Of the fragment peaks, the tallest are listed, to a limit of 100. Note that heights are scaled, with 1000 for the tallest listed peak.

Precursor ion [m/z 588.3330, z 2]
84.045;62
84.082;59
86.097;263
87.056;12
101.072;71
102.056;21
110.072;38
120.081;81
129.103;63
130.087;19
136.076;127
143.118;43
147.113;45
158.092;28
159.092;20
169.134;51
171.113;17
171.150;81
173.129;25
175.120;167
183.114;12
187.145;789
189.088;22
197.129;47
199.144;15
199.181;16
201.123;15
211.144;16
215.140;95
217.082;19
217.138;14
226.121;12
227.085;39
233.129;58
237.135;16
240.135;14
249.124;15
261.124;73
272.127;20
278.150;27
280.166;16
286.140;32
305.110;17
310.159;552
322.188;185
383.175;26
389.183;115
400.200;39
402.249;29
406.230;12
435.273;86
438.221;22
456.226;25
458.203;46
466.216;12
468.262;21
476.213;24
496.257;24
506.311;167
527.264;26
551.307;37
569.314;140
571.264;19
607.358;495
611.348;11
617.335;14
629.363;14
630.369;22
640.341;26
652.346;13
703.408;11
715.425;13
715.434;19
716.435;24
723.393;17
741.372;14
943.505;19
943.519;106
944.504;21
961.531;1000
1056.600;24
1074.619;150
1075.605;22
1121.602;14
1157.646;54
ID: TIK(bio)TAIFR
Chance of being right: 0.90
Modifications: biotinylation on K3; Calculated monoisotopic mass: 1174.6532 Da; Explained intensity: 63%; Backbone bonds with an ion: 7 of 7; Organism: Sordaria macrospora; Stretches of unproven order: none
Annotation:
y1 175.120
y2 322.188
y3 435.273
y4 506.311
y5 607.358
y6 961.531
y7 1074.619
b2 215.140
b3 569.314
y1-NH3 158.092
y6-H2O 943.519
y6-NH3 944.504
y7-H2O 1056.600
b2-H2O 197.129
b3-H2O 551.307
b4-H2O 652.346
b5-H2O 723.393
a2 187.145
int. K(bio)T-H2O 438.221
int. K(bio)T 456.226
int. IK(bio) 468.262
int. K(bio)TA 527.264
Imm-L/I 86.097
Imm-F 120.081

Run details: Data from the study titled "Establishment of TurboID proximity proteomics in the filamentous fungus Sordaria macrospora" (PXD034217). Taxon: Sordaria macrospora. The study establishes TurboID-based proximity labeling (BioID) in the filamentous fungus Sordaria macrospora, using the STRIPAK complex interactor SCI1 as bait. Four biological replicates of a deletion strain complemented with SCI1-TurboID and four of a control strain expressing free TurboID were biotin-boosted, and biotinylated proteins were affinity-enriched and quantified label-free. The protein sample was treated with trypsin for digestion. Which instrument? Q Exactive HF. Fragment peaks have been charge-reduced to 1+ wherever their charge could be determined.